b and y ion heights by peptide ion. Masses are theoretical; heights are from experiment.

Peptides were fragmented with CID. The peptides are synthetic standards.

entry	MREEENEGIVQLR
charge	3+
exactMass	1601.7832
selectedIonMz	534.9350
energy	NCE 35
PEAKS
175.12|4 [y_1]; 258.17|16 [y_4^2];
288.15|9 [b_2]; 314.71|3 [y_5^2];
343.22|6 [y_6^2]; 395.16|4 [b_6^2];
407.74|2 [y_7^2]; 416.26|30 [y_3];
417.19|8 [b_3]; 459.68|29 [b_7^2];
464.76|4 [y_8^2]; 488.20|20 [b_8^2];
515.33|100 [y_4]; 529.29|3 [y_9^2];
544.74|17 [b_9^2]; 546.23|4 [b_4];
593.81|3 [y_10^2]; 594.27|21 [b_10^2];
628.41|10 [y_5]; 658.33|10 [y_11^2];
675.28|5 [b_5]; 685.44|24 [y_6];
714.84|8 [b_12^2]; 789.32|3 [b_6];
814.48|1 [y_7]; 918.36|6 [b_7];
975.38|11 [b_8]; 1088.47|9 [b_9]
END

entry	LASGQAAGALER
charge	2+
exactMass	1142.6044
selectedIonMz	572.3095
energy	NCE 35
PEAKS
175.12|7 [y_1]; 185.13|9 [b_2];
272.16|10 [b_3]; 304.16|18 [y_2];
329.18|3 [b_4]; 344.19|6 [y_7^2];
408.22|9 [y_8^2]; 417.25|29 [y_3];
436.73|3 [y_9^2]; 457.24|25 [b_5];
480.25|90 [y_10^2]; 488.28|21 [y_4];
515.77|18 [y_11^2]; 528.28|40 [b_6];
545.30|100 [y_5]; 599.31|24 [b_7];
616.34|87 [y_6]; 656.34|7 [b_8];
687.38|85 [y_7]; 727.37|15 [b_9];
815.44|26 [y_8]; 840.46|10 [b_10];
872.46|26 [y_9]; 959.49|68 [y_10];
969.50|13 [b_11]; 1030.53|1 [y_11]
END

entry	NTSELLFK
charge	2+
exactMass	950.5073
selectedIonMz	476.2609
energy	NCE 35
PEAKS
216.10|36 [b_2]; 294.18|12 [y_2];
407.27|4 [y_3]; 649.39|12 [y_5];
658.34|8 [b_6]; 736.42|100 [y_6]
END

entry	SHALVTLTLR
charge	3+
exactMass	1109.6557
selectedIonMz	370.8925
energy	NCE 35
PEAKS
175.12|3 [y_1]; 195.13|7 [y_3^2];
225.10|5 [b_2]; 251.67|31 [y_4^2];
254.65|7 [b_5^2]; 288.20|20 [y_2];
296.14|13 [b_3]; 302.19|41 [y_5^2];
305.17|48 [b_6^2]; 361.71|98 [b_7^2];
389.25|100 [y_3]; 409.22|15 [b_4];
412.24|28 [b_8^2]; 468.78|2 [b_9^2];
502.33|36 [y_4]; 508.29|56 [b_5];
603.38|10 [y_5]; 609.34|48 [b_6];
722.42|5 [b_7]
END

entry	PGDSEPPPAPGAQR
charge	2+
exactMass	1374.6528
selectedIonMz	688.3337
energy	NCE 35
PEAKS
270.11|10 [b_3]; 357.14|4 [b_4];
397.22|10 [y_8^2]; 431.24|4 [y_4];
445.75|15 [y_9^2]; 486.18|33 [b_5];
510.27|4 [y_10^2]; 528.29|15 [y_5];
583.24|5 [b_6]; 599.33|5 [y_6];
611.30|13 [y_12^2]; 639.81|2 [y_13^2];
680.29|24 [b_7]; 696.38|3 [y_7];
793.43|14 [y_8]; 848.38|8 [b_9];
890.48|100 [y_9]; 945.43|2 [b_10];
1002.45|1 [b_11]; 1019.53|2 [y_10];
1106.56|2 [y_11]; 1201.55|2 [b_13];
1221.59|2 [y_12]; 1278.61|2 [y_13]
END

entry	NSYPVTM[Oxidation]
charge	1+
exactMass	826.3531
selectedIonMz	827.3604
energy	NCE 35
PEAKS
267.10|8 [y_2]; 365.15|4 [b_3];
462.20|2 [b_4]; 463.22|100 [y_4];
561.27|6 [b_5]; 626.29|20 [y_5];
662.31|9 [b_6]; 713.32|2 [y_6]
END

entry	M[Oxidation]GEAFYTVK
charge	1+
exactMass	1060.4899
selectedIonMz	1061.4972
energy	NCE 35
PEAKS
334.11|8 [b_3]; 347.23|11 [y_3];
405.14|16 [b_4]; 510.29|65 [y_4];
552.21|11 [b_5]; 657.36|48 [y_5];
715.28|35 [b_6]; 728.40|100 [y_6];
816.32|44 [b_7]; 857.44|16 [y_7];
914.46|11 [y_8]; 915.39|62 [b_8]
END

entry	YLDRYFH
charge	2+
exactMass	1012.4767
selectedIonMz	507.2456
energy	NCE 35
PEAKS
156.08|19 [y_1]; 277.15|6 [b_2];
303.15|5 [y_2]; 311.66|7 [y_4^2];
369.17|6 [y_5^2]; 392.18|7 [b_3];
425.71|15 [y_6^2]; 466.21|4 [y_3];
548.28|8 [b_4]; 622.31|20 [y_4];
711.35|11 [b_5]; 737.34|51 [y_5];
850.42|9 [y_6]; 858.41|100 [b_6]
END

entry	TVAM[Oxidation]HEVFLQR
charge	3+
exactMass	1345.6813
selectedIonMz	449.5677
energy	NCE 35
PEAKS
201.12|7 [b_2]; 303.18|1 [y_2];
392.69|2 [b_7^2]; 416.26|3 [y_3];
464.75|3 [y_7^2]; 538.27|2 [y_8^2];
563.33|4 [y_4]; 573.79|100 [y_9^2];
623.32|2 [y_10^2]
END

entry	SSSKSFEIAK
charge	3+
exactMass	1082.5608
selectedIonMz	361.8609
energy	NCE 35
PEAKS
147.11|14 [y_1]; 166.12|1 [y_3^2];
175.07|18 [b_2]; 218.15|4 [y_2];
304.18|3 [y_5^2]; 312.65|2 [b_6^2];
331.23|15 [y_3]; 347.69|4 [y_6^2];
377.17|3 [b_7^2]; 411.74|4 [y_7^2];
433.72|1 [b_8^2]; 455.26|100 [y_8^2];
460.28|14 [y_4]; 469.23|3 [b_9^2];
477.23|3 [b_5]; 498.77|46 [y_9^2];
607.34|1 [y_5]; 624.30|1 [b_6];
694.38|6 [y_6]; 753.34|2 [b_7]
END

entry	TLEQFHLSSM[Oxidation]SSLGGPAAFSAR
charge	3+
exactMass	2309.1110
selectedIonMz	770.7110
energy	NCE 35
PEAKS
246.16|2 [y_2]; 333.19|4 [y_3];
360.20|6 [y_7^2]; 388.71|2 [y_8^2];
417.22|2 [y_9^2]; 473.76|6 [y_10^2];
480.26|13 [y_4]; 522.26|2 [b_9^2];
551.29|6 [y_5]; 595.78|3 [b_10^2];
619.31|1 [b_5]; 622.33|4 [y_6];
639.30|4 [b_11^2]; 677.82|4 [y_14^2];
682.81|15 [b_12^2]; 719.38|38 [y_7];
721.34|23 [y_15^2]; 739.35|53 [b_13^2];
756.37|3 [b_6]; 776.40|15 [y_8];
777.88|4 [y_16^2]; 796.37|27 [b_15^2];
833.43|100 [y_9]; 844.90|1 [b_16^2];
846.41|2 [y_17^2]; 869.45|1 [b_7];
880.42|7 [b_17^2]; 915.94|10 [b_18^2];
919.95|2 [y_18^2]; 946.51|15 [y_10];
956.48|6 [b_8]; 983.98|2 [y_19^2];
989.47|10 [b_19^2]; 1032.99|2 [b_20^2];
1033.54|4 [y_11]; 1048.50|6 [y_20^2];
1068.51|2 [b_21^2]; 1190.55|2 [b_10];
1277.58|2 [b_11]; 1364.62|3 [b_12];
1591.74|4 [b_15]
END